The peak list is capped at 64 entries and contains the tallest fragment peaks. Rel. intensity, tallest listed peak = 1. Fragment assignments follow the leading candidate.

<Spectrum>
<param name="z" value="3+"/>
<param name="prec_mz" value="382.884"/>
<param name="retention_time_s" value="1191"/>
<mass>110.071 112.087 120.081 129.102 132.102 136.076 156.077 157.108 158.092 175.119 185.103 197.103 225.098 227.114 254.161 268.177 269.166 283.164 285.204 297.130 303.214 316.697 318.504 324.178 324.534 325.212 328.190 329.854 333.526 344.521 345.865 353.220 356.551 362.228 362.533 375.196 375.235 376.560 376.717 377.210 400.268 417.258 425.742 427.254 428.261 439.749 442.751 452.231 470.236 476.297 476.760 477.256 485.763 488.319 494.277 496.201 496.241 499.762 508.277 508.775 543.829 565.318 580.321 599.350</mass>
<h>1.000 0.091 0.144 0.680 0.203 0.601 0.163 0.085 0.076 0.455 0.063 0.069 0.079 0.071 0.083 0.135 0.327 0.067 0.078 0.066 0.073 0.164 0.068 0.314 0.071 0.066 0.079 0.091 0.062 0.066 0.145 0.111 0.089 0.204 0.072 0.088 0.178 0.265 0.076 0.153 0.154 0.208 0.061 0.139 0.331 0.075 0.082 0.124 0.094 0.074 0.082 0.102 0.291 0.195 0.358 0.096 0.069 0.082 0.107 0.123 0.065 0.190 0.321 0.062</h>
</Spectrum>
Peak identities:
110.071  H immonium
112.087  R-NH3 immonium
132.102  y1
136.076  Y immonium
268.177  b2-NH3
285.204  b2
377.210  precursor-NH3³⁺
439.749  b7²⁺
452.231  y4-H2O
470.236  y4
499.762  b8-NH3²⁺
508.277  b8²⁺
508.775  b8²⁺ 13C
Potential peptides:
* KRKTYNSHL | 0.99
Molecular formula: C50H83N17O14; Intensity explained: 27%; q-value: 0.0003; Source protein: Mitochondrial outer membrane protein SLC25A46 (SLC25A46, Q96AG3); Location: 291-299; Organism: Homo sapiens; Precursor neutral mass: 1145.630 Da

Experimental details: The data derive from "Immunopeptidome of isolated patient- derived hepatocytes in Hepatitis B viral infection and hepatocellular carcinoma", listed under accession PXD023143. The biological source of the sample is Homo sapiens. Experimental condition: extract: HLA-I bound peptides (immunoprecipitation). The peptides were measured without protease digestion. Data were collected with HCD fragmentation on Orbitrap Fusion Lumos.